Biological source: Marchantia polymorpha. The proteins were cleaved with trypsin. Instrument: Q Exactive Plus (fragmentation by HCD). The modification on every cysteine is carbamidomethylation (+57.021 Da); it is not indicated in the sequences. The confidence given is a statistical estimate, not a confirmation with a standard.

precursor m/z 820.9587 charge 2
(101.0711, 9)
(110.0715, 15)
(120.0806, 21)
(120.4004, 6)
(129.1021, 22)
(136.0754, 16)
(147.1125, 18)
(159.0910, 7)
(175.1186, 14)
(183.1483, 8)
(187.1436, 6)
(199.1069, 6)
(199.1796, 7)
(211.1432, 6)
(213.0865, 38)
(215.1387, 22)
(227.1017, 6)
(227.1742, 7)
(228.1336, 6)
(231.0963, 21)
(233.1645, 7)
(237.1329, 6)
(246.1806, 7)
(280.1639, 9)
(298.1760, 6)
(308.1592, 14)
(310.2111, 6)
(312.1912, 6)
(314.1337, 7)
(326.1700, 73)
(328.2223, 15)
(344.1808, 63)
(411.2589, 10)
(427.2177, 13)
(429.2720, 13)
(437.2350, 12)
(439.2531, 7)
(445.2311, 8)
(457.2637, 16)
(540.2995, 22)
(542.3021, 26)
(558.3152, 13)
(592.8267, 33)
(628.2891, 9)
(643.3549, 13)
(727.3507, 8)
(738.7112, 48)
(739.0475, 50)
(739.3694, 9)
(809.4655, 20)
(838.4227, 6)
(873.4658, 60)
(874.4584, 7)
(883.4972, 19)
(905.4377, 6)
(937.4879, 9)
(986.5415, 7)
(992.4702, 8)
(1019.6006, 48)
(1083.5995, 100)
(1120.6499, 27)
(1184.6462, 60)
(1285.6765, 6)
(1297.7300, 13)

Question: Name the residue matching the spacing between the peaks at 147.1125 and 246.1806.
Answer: The residue mass of valine (V) is 99.0684, which matches the gap of 99.0681.

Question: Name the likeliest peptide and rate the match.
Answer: {"ETLITPLPHM[Oxidation]FVVK": 0.99}

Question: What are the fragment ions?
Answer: 110.0715 is Imm-H; 120.0806 is Imm-F; 129.1021 is y1-18; 147.1125 is y1; 183.1483 is PL-28 internal; 187.1436 is TL-28 internal; 199.1069 is TP internal; 199.1796 is LI-28 internal; 211.1432 is PL internal; 213.0865 is b2-18; 215.1387 is TL internal; 227.1742 is LI internal; 231.0963 is b2; 246.1806 is y2; 312.1912 is ITP internal; 326.1700 is b3-18; 328.2223 is y3-17; 344.1808 is b3; 429.2720 is a4; 437.2350 is y7^2; 439.2531 is b4-18; 457.2637 is b4; 540.2995 is b5-18; 542.3021 is y9^2; 558.3152 is b5; 592.8267 is y10^2; 628.2891 is PHM[Oxidation]FV internal; 809.4655 is y7-64; 873.4658 is y7; 986.5415 is y8; 1019.6006 is y9-64; 1083.5995 is y9; 1120.6499 is y10-64; 1184.6462 is y10; 1297.7300 is y11

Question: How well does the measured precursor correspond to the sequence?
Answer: Calculation gives m/z 820.9577, hence an error of +1.3 ppm.

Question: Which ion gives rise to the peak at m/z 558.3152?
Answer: Identity of m/z 558.3152: b5 - the first 5 residues (ETLIT), charge 1+.

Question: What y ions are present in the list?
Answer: y1, y2, y7, y8, y9, y10 and y11.